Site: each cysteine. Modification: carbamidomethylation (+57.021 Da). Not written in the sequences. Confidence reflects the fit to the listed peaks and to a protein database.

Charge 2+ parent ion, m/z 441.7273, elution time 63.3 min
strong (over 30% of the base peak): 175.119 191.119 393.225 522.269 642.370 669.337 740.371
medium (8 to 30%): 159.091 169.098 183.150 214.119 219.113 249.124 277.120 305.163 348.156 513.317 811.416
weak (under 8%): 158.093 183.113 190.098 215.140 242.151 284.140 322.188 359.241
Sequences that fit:
  AAAFEAFR | near certain, 99%
Molecular formula: C41H59N11O11 | Bond coverage: 7 of 7 | Source protein: Uncharacterized protein (THAPSDRAFT_24247, B8C8T4)
Marked peaks: 175.119 = y1, 322.188 = y2, 393.225 = y3, 522.269 = y4, 669.337 = y5, 740.371 = y6, 811.416 = y7, 214.119 = b3, 158.093 = y1-NH3, 305.163 = y2-NH3, 191.119 = int. AF-CO, 219.113 = int. AF, 249.124 = int. FE-CO, 277.120 = int. FE, 348.156 = int. AFE

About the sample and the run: Conditions of this sample: organism: Thalassiosira pseudonana; strain: CCMP1335; material: whole cells; treatment: cobalt added (no zinc); time: log phase; medium: EDTA-buffered trace metal seawater medium. Proteolysis: trypsin. Instrument | Q Exactive.